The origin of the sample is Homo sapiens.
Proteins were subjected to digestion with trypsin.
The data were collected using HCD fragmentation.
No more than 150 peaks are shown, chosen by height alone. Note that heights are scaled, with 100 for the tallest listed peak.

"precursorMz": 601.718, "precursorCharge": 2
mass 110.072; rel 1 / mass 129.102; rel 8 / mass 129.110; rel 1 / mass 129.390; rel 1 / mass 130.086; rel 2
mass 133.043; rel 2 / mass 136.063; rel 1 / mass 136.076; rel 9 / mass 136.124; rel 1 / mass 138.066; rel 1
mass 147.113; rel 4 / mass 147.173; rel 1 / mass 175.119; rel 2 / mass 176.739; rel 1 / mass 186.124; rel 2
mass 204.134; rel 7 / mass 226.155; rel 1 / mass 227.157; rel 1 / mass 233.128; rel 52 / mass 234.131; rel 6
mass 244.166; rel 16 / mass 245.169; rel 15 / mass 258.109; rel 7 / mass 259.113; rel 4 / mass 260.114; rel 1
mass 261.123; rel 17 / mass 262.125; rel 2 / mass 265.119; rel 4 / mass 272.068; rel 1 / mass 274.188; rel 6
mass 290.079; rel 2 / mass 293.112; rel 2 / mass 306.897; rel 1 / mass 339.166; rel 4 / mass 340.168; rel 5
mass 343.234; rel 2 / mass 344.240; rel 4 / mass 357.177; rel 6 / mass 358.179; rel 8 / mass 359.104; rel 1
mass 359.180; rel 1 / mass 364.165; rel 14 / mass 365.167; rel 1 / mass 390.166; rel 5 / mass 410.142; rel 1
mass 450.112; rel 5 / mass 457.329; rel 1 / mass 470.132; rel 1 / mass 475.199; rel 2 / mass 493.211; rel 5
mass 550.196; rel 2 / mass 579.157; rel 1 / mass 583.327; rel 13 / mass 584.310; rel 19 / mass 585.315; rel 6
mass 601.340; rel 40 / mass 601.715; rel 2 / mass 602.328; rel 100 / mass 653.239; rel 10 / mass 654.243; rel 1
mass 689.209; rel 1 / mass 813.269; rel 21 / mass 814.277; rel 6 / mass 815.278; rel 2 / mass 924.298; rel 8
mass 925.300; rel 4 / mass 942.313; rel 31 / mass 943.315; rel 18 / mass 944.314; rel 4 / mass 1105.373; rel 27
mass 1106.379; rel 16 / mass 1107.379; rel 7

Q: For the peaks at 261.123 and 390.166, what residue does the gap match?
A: That is a gap of 129.043, so it matches glutamate (E) (residue mass 129.043).

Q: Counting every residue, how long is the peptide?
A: It contains 9 residues.

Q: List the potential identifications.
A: PYEC(+57.02)C(+57.02)EC(+57.02)GK - very strong

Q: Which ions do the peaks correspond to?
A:
y1-H2O	129.102
y1-NH3	130.086
immonium C(cam)	133.043
immonium Y	136.076
y1	147.113
y2-H2O	186.124
y2	204.134
a2	233.128
a2 isotope	234.131
b2	261.123
b2 isotope	262.125
YE-CO internal	265.119
EC(+57.02)-H2O internal	272.068
EC(+57.02) internal	290.079
YE internal	293.112
y3	364.165
y3 isotope	365.167
b3	390.166
EC(+57.02)C(+57.02) internal	450.112
y4-H2O	475.199
y4	493.211
b4	550.196
EC(+57.02)C(+57.02)E internal	579.157
prec++	601.715
y5	653.239
y5 isotope	654.243
y6	813.269
y6 isotope	814.277
y6 2nd isotope	815.278
y7-H2O	924.298
y7-H2O isotope	925.300
y7	942.313
y7 isotope	943.315
y7 2nd isotope	944.314
y8	1105.373
y8 isotope	1106.379
y8 2nd isotope	1107.379

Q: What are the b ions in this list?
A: b2, b3 and b4.

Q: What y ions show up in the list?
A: y1, y2, y3, y4, y5, y6, y7 and y8.

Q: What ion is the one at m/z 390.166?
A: m/z 390.166 is due to b3, that is, the first 3 residues (PYE), charge 1+.

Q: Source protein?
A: Zinc finger protein 792 (ZNF792, Q3KQV3), residues 309 to 317; the same sequence is also encoded elsewhere (other genes: 3).